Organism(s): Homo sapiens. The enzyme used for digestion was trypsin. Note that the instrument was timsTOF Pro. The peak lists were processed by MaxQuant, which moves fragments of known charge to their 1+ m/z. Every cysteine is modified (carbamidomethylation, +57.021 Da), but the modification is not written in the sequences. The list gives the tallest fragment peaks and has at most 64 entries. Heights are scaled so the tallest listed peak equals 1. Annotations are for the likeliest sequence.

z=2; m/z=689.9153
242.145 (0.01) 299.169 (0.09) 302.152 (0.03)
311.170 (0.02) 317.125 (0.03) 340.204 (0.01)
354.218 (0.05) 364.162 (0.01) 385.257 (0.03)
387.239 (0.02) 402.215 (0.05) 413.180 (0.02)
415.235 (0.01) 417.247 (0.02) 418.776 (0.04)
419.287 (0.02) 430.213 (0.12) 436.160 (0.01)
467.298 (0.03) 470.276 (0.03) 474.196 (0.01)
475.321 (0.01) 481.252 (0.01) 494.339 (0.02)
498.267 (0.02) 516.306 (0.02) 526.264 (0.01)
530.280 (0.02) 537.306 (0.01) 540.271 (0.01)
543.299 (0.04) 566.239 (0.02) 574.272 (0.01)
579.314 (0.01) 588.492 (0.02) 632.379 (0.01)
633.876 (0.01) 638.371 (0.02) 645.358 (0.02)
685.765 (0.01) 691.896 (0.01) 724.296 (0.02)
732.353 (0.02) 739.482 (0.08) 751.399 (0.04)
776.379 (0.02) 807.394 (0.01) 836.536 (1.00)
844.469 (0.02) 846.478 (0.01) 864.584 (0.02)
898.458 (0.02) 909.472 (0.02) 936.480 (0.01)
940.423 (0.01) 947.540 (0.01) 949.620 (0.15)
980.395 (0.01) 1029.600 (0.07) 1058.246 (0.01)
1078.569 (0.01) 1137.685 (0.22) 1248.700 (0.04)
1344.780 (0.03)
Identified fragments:
  385.257 y3 +PLR
  739.482 y7
  836.536 y8 +P
  418.776 y8^2
  949.620 y9 +L
  475.321 y9^2
  1137.685 y11 +GM
  242.145 b2 +LQ
  299.169 b3 +G
  430.213 b4 +M
  543.299 b5 +L
  1248.700 y12-NH3
  413.180 b4-NH3
  526.264 b5-NH3
  402.215 a4
  302.152 internal GML
Candidate: LQGMLPGLLAPLR - 99%
Chemical formula: C63H111N17O15S | Theoretical neutral mass: 1377.8166 Da | Precursor mass error: -0.4 ppm | Explained intensity: 68% | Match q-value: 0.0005 | From protein: Collagen alpha-3(VI) chain (COL6A3, P12111) | Residues: 613-625 | Protein's organism: Homo sapiens | Observed mass: 1377.816 Da | Order not fixed by the main ion series: L1-Q2, G7-A10, P11-R13